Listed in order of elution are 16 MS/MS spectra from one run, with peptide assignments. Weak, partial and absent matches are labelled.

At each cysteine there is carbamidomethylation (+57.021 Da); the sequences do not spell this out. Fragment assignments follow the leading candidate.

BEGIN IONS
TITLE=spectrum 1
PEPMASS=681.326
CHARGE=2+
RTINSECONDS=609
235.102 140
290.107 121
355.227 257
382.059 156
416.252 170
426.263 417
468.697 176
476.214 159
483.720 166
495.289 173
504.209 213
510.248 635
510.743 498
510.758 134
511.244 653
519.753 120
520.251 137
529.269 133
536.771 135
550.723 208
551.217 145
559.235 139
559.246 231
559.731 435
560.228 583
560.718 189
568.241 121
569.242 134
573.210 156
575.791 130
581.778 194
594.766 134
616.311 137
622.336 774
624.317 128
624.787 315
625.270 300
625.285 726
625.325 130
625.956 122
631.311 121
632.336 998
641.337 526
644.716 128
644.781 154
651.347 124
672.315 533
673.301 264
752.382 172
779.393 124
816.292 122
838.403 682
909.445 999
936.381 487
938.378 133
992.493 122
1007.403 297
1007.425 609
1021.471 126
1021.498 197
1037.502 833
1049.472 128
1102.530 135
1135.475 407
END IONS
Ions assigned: 416.25 y3, 936.38 y7, 468.70 y7 2+, 1007.43 y8, 504.21 y8 2+, 1135.48 y9, 568.24 y9 2+, 624.79 y10 2+, 355.23 b3, 426.26 b4, 779.39 b7, 622.34 y5-H3PO4, 838.40 y7-H3PO4, 909.45 y8-H3PO4, 1037.50 y9-H3PO4, 559.25 y9-H2O 2+, 559.73 y9-NH3 2+, 575.79 y10-H3PO4 2+, 495.29 b5-H2O, 624.32 b6-H2O, 625.33 b6-NH3, 632.34 precursor-H3PO4 2+, 672.32 precursor-H2O 2+, 560.23 y9-NH3 2+ isotope
Top candidate: LIQASEHS[Phospho]LQR (confidence 0.98)
Matched intensity: 54%; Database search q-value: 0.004; Order not shown by the fragments: S5-H7, L9-R11

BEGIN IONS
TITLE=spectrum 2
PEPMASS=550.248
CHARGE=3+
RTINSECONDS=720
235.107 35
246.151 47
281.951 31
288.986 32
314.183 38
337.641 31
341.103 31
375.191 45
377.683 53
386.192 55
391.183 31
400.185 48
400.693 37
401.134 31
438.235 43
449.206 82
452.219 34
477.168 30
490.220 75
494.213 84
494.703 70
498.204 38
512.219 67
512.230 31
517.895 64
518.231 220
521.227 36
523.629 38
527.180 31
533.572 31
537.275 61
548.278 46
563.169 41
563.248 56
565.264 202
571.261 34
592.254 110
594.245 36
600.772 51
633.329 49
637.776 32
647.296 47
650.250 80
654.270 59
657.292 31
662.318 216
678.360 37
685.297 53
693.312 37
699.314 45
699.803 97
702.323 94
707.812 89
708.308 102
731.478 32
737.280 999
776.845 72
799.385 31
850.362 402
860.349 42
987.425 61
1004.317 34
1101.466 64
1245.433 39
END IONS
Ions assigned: 246.15 y2, 375.19 y3, 490.22 y4, 650.25 y5, 737.28 y6, 850.36 y7, 987.43 y8, 494.21 y8 2+, 1101.47 y9, 600.77 y10 2+, 707.81 y12 2+, 517.90 y13 3+, 449.21 b4, 548.28 b5, 662.32 b6, 799.39 b7, 400.19 b7 2+, 637.78 b11 2+, 592.25 y10-NH3 2+, 699.31 y12-NH3 2+, 391.18 b7-H2O 2+, 571.26 b10-H2O 2+, 452.22 NHLS internal, 498.20 HLSC internal, 708.31 y12 2+ isotope
Top candidate: PHDVVNHLSCDEAR (confidence 0.99)
Matched intensity: 58%; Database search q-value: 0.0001; Order not shown by the fragments: D3-V4, A13-R14

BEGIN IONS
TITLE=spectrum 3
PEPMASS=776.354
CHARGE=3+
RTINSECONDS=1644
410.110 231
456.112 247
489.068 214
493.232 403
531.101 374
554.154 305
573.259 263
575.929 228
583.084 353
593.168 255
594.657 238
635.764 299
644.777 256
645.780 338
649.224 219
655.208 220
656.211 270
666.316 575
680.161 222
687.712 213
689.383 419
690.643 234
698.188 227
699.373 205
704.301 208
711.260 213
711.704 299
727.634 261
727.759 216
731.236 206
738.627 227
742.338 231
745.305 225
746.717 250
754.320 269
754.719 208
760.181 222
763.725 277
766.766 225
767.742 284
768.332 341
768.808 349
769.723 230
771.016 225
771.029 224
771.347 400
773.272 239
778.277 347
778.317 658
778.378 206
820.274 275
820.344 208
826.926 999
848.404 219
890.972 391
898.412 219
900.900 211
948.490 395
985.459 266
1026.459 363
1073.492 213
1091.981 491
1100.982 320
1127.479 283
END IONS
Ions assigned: 848.40 y7, 985.46 y8, 493.23 y8 2+, 826.93 y14 2+, 890.97 y15 2+, 948.49 y16 2+, 1127.48 b9, 820.34 b13 2+, 1026.46 b17 2+
Top candidate: [Glu->pyro-Glu]-ECCDKPLLEKSHCIAEVEK (confidence 0.35)

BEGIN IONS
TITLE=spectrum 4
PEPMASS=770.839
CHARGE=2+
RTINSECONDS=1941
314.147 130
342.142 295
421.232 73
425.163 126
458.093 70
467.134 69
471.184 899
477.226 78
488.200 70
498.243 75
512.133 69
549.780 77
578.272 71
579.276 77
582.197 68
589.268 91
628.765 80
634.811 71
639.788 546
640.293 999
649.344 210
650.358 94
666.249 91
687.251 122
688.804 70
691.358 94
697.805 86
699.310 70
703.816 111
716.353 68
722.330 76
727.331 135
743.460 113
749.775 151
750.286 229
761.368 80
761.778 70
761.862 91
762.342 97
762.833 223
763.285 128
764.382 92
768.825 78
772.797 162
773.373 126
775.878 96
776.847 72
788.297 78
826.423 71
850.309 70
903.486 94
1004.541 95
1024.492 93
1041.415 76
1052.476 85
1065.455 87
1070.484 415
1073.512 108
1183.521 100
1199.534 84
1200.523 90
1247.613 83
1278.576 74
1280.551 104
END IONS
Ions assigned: 477.23 y5, 578.27 y6, 691.36 y7, 1070.48 y10, 1199.53 y11, 342.14 b3, 471.18 b4, 687.25 b6, 850.31 b7, 1052.48 y10-H2O, 1278.58 y12-H2O, 639.79 y12-H2O 2+, 640.29 y12-NH3 2+, 688.80 y13-NH3 2+, 314.15 a3, 425.16 N[Ammonia-loss]PET internal
Top candidate: FN[Ammonia-loss]PETDYLTGTDGK (confidence 0.35)

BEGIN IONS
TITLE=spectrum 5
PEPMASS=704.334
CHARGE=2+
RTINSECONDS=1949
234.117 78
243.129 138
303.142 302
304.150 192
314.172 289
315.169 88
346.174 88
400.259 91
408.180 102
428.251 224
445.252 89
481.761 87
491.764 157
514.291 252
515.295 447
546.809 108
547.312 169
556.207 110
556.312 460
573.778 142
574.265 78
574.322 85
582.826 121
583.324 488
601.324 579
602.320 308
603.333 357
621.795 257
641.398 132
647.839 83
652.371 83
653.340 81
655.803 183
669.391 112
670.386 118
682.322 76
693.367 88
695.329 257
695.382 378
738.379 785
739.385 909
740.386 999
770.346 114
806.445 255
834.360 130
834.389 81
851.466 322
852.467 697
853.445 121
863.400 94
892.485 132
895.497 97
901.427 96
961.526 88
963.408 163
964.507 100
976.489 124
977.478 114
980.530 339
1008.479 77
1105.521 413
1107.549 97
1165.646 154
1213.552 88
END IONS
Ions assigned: 303.14 y2, 963.41 y8, 1213.55 y10, 655.80 y11 2+, 445.25 b4, 863.40 b8, 976.49 b9, 1105.52 b10, 621.80 b11 2+, 695.33 precursor-H2O 2+
Top candidate: PPLHESMALEHF (confidence 0.90)
Matched intensity: 14%; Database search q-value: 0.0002; Order not shown by the fragments: L3-H4, E5-A8

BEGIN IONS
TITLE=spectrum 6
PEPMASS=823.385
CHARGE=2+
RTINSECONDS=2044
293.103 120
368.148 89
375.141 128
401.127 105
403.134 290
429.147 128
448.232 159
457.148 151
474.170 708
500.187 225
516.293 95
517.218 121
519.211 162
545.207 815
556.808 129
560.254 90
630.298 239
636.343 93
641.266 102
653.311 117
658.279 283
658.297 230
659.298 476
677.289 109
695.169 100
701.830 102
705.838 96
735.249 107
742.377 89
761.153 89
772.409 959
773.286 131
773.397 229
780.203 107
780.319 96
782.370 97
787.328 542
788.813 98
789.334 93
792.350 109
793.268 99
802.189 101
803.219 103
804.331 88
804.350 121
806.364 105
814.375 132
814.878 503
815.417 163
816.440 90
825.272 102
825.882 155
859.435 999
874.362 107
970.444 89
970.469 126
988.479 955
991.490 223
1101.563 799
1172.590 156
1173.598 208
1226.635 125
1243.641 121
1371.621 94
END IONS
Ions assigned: 448.23 y3, 772.41 y6, 859.44 y7, 988.48 y8, 1101.56 y9, 1172.59 y10, 1243.64 y11, 403.13 b4, 474.17 b5, 545.21 b6, 658.30 b7, 787.33 b8, 874.36 b9, 970.47 y8-H2O, 457.15 b5-NH3, 641.27 b7-NH3, 375.14 a4, 630.30 a7, 814.38 precursor-H2O 2+, 814.88 precursor-NH3 2+, 1173.60 y10 isotope
Top candidate: CGGQAAIESPNLCLR (confidence 0.99)
Matched intensity: 60%; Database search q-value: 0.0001; Order not shown by the fragments: C1-Q4, P10-L12, C13-R15

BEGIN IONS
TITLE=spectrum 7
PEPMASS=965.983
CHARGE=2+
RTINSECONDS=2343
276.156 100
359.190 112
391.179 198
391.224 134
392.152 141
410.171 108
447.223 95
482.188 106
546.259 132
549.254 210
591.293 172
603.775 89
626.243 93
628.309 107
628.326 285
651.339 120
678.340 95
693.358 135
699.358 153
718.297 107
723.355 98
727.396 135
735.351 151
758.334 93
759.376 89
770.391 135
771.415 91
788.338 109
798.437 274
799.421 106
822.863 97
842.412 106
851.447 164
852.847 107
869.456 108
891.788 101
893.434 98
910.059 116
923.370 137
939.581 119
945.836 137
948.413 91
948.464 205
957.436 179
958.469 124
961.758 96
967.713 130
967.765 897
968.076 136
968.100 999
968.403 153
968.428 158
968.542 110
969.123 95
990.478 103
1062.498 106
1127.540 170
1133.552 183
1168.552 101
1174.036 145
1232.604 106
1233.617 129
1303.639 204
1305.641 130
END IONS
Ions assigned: 549.25 y5, 948.46 y9, 1062.50 y10, 1133.55 y11, 1232.60 y12, 1303.64 y13, 759.38 y15 2+, 628.33 b6, 699.36 b7, 798.44 b8, 869.46 b9, 851.45 b9-H2O, 1233.62 y12 isotope
Top candidate: VQN[Deamidated]ATLAVANITNADSATR (confidence 0.60); VQ[Deamidated]NATLAVANITNADSATR (confidence 0.25)
These differ only in where the modification sits.

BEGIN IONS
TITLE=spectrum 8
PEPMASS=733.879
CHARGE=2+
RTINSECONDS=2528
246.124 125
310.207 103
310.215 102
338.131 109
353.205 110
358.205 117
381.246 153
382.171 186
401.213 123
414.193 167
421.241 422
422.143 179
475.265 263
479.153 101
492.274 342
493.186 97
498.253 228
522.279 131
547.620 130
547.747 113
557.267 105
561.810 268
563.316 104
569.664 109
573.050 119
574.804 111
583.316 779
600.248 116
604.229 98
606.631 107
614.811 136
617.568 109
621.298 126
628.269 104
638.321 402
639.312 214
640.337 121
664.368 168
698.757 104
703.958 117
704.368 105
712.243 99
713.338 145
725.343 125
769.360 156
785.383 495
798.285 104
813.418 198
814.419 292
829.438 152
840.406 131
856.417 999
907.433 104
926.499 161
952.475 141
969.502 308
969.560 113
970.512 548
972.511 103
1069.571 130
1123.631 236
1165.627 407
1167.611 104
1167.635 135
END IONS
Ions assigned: 475.27 y3, 638.32 y4, 785.38 y5, 856.42 y6, 969.50 y7, 1165.63 y9, 583.32 y9 2+, 498.25 b5, 829.44 b8, 621.30 y4-NH3, 952.48 y7-NH3, 574.80 y9-NH3 2+, 639.31 y10-NH3 2+, 664.37 b7-H2O, 381.25 PVIA internal, 382.17 AFY internal
Top candidate: ATEPVIAFYEK[Carbamyl]R (confidence 0.90)
Matched intensity: 42%; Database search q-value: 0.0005; Order not shown by the fragments: A1-E3, P4-V5, E10-R12

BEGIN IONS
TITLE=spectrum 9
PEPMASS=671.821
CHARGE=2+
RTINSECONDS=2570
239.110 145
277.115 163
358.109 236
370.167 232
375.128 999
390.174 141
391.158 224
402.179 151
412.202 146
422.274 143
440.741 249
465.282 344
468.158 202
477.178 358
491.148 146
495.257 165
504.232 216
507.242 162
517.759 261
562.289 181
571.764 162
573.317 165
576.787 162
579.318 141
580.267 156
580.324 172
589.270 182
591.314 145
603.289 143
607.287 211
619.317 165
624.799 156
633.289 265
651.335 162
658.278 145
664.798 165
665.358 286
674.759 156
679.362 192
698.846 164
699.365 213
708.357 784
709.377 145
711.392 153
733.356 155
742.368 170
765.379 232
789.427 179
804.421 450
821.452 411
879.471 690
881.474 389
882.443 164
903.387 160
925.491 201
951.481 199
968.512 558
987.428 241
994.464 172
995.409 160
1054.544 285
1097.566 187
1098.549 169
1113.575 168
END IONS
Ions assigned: 465.28 y3, 579.32 y4, 708.36 y5, 821.45 y6, 968.51 y7, 1097.57 y8, 375.13 b3, 562.29 y4-NH3, 804.42 y6-NH3, 951.48 y7-NH3, 358.11 b3-NH3, 391.16 NEF internal
Top candidate: MNEFLENFK[Carbamyl]K (confidence 0.75); MNEFLENFKK[Carbamyl] (confidence 0.15)
These differ only in where the modification sits.

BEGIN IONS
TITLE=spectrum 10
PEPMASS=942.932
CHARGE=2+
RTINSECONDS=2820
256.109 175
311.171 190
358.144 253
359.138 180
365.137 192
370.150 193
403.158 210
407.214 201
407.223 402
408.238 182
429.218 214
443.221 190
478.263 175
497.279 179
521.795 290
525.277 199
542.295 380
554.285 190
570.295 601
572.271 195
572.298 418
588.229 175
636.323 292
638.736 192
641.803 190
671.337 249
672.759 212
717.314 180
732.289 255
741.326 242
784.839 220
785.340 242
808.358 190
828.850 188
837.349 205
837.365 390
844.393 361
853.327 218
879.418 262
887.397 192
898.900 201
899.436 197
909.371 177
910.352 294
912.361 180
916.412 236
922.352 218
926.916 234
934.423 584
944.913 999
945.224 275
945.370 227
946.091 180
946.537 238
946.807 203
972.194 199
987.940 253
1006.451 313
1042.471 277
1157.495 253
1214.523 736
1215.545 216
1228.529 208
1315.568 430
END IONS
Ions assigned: 407.22 y3, 478.26 y4, 636.32 y6, 879.42 y8, 1042.47 y9, 1157.50 y10, 1214.52 y11, 1315.57 y12, 808.36 y14 2+, 570.30 b5, 671.34 b6, 1006.45 b9, 934.42 precursor-NH3 2+, 358.14 GNW internal
Top candidate: LVGNWTGDYQDGTAPYK (confidence 0.99)
Matched intensity: 30%; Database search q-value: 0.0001; Order not shown by the fragments: L1-G3, N4-W5, Q10-D11, G12-T13, P15-K17

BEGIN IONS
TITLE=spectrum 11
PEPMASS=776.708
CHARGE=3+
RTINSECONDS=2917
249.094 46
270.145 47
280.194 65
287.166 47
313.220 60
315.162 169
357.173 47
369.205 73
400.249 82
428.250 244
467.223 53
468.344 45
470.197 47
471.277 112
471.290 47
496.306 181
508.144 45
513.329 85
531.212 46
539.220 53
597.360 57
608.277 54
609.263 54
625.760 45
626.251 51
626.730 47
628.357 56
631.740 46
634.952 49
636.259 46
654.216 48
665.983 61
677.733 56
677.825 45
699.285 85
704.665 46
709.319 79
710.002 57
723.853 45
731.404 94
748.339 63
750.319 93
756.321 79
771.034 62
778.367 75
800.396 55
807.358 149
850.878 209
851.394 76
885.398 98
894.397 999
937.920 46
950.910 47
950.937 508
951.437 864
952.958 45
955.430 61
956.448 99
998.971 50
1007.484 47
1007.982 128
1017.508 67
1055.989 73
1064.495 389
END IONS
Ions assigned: 1017.51 y8, 807.36 y14 2+, 850.88 y15 2+, 894.40 y16 2+, 950.94 y17 2+, 1007.48 y18 2+, 1064.50 y19 2+, 710.00 y19 3+, 315.16 b3, 428.25 b4, 628.36 b6, 885.40 y16-H2O 2+, 998.97 y18-NH3 2+, 1055.99 y19-NH3 2+, 287.17 a3, 400.25 a4, 771.03 precursor-NH3 3+, 951.44 y17 2+ isotope
Top candidate: SLNLLSSEGGSHEHDINFLMK (confidence 0.90)
Matched intensity: 59%; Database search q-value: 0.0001; Order not shown by the fragments: S1-L2, E8-E13, H14-K21

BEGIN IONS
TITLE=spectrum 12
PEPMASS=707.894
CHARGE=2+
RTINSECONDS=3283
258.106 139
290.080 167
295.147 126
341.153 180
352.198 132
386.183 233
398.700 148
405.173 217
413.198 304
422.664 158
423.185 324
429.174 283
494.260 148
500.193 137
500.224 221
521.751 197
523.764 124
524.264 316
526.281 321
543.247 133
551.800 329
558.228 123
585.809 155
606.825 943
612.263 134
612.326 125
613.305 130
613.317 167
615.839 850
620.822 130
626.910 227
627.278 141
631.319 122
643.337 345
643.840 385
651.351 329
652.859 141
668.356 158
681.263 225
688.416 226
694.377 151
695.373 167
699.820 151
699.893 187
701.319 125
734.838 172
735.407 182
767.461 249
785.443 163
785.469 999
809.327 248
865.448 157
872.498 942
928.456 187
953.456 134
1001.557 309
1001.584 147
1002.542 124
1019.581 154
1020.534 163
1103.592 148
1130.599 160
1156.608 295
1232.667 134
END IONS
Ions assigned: 688.42 y6, 785.47 y7, 872.50 y8, 551.80 y10 2+, 615.84 y11 2+, 651.35 y12 2+, 767.46 y7-H2O, 1001.56 y9-H2O, 1002.54 y9-NH3, 606.83 y11-H2O 2+, 413.20 PSID internal, 526.28 PSIDI internal
Top candidate: LAQT[Dehydrated]FSPSIDILK (confidence 0.80)

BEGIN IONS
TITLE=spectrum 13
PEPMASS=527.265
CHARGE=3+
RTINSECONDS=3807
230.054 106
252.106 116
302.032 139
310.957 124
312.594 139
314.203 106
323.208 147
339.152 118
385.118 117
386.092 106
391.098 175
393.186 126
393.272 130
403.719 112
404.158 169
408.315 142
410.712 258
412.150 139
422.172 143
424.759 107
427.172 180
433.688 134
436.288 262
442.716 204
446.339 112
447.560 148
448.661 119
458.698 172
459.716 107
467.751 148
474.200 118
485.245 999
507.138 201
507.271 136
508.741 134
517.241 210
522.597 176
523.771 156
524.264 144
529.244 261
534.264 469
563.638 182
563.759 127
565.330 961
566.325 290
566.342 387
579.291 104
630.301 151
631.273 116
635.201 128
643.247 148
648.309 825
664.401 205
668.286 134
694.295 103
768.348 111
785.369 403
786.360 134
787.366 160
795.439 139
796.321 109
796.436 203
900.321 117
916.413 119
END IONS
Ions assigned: 534.26 y4, 648.31 y5, 785.37 y6, 393.19 y6 2+, 916.41 y7, 563.76 y9 2+, 565.33 b5, 664.40 b6, 795.44 b7, 523.77 b9 2+, 404.16 y3-NH3, 517.24 y4-NH3, 630.30 y5-H2O, 631.27 y5-NH3, 768.35 y6-NH3, 323.21 b3-H2O, 436.29 b4-H2O, 474.20 NLMD internal
Top candidate: QLVLE[Dehydrated]VMHNLMDR (confidence 0.85)
Matched intensity: 38%; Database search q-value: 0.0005; Order not shown by the fragments: Q1-L4, L10-R13

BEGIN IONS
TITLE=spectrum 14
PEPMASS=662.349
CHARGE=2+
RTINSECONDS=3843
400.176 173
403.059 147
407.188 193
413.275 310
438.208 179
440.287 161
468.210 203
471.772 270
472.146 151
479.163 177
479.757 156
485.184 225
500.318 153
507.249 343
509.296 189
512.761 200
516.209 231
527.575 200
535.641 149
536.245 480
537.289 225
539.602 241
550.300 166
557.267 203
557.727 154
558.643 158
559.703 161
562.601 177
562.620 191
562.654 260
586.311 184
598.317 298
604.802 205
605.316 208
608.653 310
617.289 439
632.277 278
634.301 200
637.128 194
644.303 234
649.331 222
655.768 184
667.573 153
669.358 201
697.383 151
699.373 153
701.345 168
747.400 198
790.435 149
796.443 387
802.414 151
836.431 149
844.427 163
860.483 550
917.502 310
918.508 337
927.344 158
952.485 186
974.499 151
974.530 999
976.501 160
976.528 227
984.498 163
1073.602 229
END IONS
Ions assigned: 747.40 y6, 860.48 y7, 917.50 y8, 974.53 y9, 1073.60 y10, 407.19 b4, 617.29 y5-NH3, 918.51 y8 isotope
Top candidate: YSVGGLLQEVMK (confidence 0.75)

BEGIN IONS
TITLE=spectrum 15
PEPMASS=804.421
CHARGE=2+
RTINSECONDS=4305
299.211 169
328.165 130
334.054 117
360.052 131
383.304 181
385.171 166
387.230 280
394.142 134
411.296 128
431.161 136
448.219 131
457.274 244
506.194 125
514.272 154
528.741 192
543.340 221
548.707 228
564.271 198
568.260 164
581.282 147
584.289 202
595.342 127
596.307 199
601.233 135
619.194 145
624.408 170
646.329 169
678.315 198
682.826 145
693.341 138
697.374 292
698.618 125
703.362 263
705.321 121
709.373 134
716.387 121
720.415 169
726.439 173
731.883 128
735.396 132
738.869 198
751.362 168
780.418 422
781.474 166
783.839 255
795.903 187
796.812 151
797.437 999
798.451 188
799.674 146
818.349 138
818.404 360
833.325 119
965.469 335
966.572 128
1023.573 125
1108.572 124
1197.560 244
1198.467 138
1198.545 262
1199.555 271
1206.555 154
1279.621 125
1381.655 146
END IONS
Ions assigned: 543.34 y5, 818.40 y7, 965.47 y8, 1197.56 y10, 411.30 b4, 682.83 y12-NH3 2+, 738.87 y13-H2O 2+, 795.90 precursor-NH3 2+
Top candidate: LIALTMFDCPVSLK (confidence 0.70)

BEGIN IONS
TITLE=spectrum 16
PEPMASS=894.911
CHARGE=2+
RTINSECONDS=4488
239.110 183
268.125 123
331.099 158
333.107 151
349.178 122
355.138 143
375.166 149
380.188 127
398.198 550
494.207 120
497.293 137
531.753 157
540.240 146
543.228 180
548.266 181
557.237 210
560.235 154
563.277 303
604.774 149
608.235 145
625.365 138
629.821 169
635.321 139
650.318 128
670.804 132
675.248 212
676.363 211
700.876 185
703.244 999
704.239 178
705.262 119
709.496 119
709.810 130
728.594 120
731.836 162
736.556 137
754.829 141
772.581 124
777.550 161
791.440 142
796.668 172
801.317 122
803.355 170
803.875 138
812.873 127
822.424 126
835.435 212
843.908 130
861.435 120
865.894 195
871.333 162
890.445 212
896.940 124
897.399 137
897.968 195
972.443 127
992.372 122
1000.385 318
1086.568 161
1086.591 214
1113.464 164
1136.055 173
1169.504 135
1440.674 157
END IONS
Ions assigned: 563.28 y6, 676.36 y7, 1086.59 y11, 543.23 b5, 703.24 b6, 871.33 b8, 1000.39 b9, 1113.46 b10
Top candidate: STCPPCPAELLGGPSVF (confidence 0.80)

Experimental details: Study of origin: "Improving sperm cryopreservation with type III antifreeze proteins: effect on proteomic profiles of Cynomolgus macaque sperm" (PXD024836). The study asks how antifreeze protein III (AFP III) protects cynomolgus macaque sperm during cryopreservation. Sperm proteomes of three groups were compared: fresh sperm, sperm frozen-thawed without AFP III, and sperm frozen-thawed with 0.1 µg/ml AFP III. The sample: organism: Macaca fascicularis; material: sperm. Peptides were generated by digestion with trypsin. Data acquired on timsTOF Pro.